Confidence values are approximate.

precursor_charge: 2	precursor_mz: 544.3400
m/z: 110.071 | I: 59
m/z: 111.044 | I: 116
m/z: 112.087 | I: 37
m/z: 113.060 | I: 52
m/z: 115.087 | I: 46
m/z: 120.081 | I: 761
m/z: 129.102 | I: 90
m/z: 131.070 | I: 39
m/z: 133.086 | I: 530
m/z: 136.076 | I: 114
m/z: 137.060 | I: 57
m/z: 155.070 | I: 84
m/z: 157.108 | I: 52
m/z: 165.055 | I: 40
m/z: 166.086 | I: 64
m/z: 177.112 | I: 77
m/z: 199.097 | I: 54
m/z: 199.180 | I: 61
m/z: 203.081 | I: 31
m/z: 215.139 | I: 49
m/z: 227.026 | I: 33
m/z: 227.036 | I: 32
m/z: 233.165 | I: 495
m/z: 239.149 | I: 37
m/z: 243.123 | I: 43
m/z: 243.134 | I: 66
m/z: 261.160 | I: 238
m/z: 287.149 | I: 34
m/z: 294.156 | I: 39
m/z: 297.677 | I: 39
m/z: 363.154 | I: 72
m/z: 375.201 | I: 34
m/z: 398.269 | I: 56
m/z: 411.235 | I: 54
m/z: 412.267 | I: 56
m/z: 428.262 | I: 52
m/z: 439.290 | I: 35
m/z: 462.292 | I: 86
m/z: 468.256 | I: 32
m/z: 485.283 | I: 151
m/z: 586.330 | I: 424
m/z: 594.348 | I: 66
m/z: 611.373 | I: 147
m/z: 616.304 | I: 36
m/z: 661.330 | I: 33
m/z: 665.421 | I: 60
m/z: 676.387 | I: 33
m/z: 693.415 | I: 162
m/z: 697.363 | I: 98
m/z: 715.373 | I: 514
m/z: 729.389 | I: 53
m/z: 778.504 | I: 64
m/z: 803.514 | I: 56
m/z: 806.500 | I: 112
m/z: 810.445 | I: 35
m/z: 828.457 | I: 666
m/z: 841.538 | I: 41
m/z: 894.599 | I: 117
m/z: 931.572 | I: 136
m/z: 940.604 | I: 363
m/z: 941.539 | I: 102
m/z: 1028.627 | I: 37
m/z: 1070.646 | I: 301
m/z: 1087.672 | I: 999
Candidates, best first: {"RQVARVIVF": "near certain"}
Calculated monoisotopic mass: 1086.6662 Da; Cleavages seen: 5 of 8; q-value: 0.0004; Source protein: T cell receptor alpha variable 4 (TRAV4, A0A0B4J268); Position in protein: 2-10; Taxon: Homo sapiens; Observed mass: 1086.665 Da; Order taken from the database: V3-R5, V6-I7
Peak labels:
m/z: 110.071 | I: 59 [none]
m/z: 111.044 | I: 116 [none]
m/z: 112.087 | I: 37 [imm. R-NH3]
m/z: 113.060 | I: 52 [none]
m/z: 115.087 | I: 46 [none]
m/z: 120.081 | I: 761 [imm. F]
m/z: 129.102 | I: 90 [none]
m/z: 131.070 | I: 39 [none]
m/z: 133.086 | I: 530 [none]
m/z: 136.076 | I: 114 [none]
m/z: 137.060 | I: 57 [none]
m/z: 155.070 | I: 84 [none]
m/z: 157.108 | I: 52 [none]
m/z: 165.055 | I: 40 [none]
m/z: 166.086 | I: 64 [y1]
m/z: 177.112 | I: 77 [none]
m/z: 199.097 | I: 54 [none]
m/z: 199.180 | I: 61 [none]
m/z: 203.081 | I: 31 [none]
m/z: 215.139 | I: 49 [none]
m/z: 227.026 | I: 33 [none]
m/z: 227.036 | I: 32 [none]
m/z: 233.165 | I: 495 [none]
m/z: 239.149 | I: 37 [none]
m/z: 243.123 | I: 43 [none]
m/z: 243.134 | I: 66 [none]
m/z: 261.160 | I: 238 [none]
m/z: 287.149 | I: 34 [none]
m/z: 294.156 | I: 39 [none]
m/z: 297.677 | I: 39 [b5-NH3++]
m/z: 363.154 | I: 72 [none]
m/z: 375.201 | I: 34 [none]
m/z: 398.269 | I: 56 [none]
m/z: 411.235 | I: 54 [none]
m/z: 412.267 | I: 56 [b7++]
m/z: 428.262 | I: 52 [none]
m/z: 439.290 | I: 35 [none]
m/z: 462.292 | I: 86 [none]
m/z: 468.256 | I: 32 [none]
m/z: 485.283 | I: 151 [none]
m/z: 586.330 | I: 424 [none]
m/z: 594.348 | I: 66 [b5-NH3]
m/z: 611.373 | I: 147 [b5]
m/z: 616.304 | I: 36 [none]
m/z: 661.330 | I: 33 [none]
m/z: 665.421 | I: 60 [none]
m/z: 676.387 | I: 33 [none]
m/z: 693.415 | I: 162 [b6-NH3]
m/z: 697.363 | I: 98 [none]
m/z: 715.373 | I: 514 [none]
m/z: 729.389 | I: 53 [none]
m/z: 778.504 | I: 64 [none]
m/z: 803.514 | I: 56 [y7]
m/z: 806.500 | I: 112 [b7-NH3]
m/z: 810.445 | I: 35 [none]
m/z: 828.457 | I: 666 [none]
m/z: 841.538 | I: 41 [none]
m/z: 894.599 | I: 117 [none]
m/z: 931.572 | I: 136 [y8]
m/z: 940.604 | I: 363 [none]
m/z: 941.539 | I: 102 [none]
m/z: 1028.627 | I: 37 [none]
m/z: 1070.646 | I: 301 [none]
m/z: 1087.672 | I: 999 [prec]

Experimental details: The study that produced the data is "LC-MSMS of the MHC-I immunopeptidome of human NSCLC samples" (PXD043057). The biological material was derived from Homo sapiens. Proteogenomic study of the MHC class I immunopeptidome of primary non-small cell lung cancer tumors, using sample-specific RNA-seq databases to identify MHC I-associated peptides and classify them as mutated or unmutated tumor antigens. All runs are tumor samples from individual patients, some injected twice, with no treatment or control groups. Experimental condition: material: lung tumor tissue; clinical group: non-small cell lung carcinoma; extract: MHC class I immunoprecipitation (W6/32), eluted peptides. The peptides under study were measured in the absence of a protease digestion step. Mass spectrometer: orbitrap.